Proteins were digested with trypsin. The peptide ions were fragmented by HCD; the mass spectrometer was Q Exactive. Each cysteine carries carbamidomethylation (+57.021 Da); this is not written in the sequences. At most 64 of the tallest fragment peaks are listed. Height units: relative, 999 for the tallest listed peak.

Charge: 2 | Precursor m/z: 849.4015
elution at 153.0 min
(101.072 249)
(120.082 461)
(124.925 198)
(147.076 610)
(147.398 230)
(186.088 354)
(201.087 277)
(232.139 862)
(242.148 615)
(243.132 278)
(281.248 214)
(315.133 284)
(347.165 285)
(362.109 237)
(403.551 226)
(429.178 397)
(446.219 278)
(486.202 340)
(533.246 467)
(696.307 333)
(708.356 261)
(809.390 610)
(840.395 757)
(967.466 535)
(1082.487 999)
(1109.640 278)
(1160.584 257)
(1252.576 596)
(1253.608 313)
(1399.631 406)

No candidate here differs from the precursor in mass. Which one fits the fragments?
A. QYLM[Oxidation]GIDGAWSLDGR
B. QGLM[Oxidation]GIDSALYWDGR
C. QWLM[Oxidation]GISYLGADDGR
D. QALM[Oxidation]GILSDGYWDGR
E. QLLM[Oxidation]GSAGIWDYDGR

QGLM[Oxidation]GIDSALYWDGR, labeled B.

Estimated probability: 99%
Ion assignments:
101.07	a1
186.09	b2
232.14	y2
347.17	y3
429.18	b4-NH3
486.20	b5-NH3
533.25	y4
696.31	y5
809.39	y6
840.40	parent-H2O^2+
967.47	y8
1082.49	y9
1252.58	y11
1399.63	y12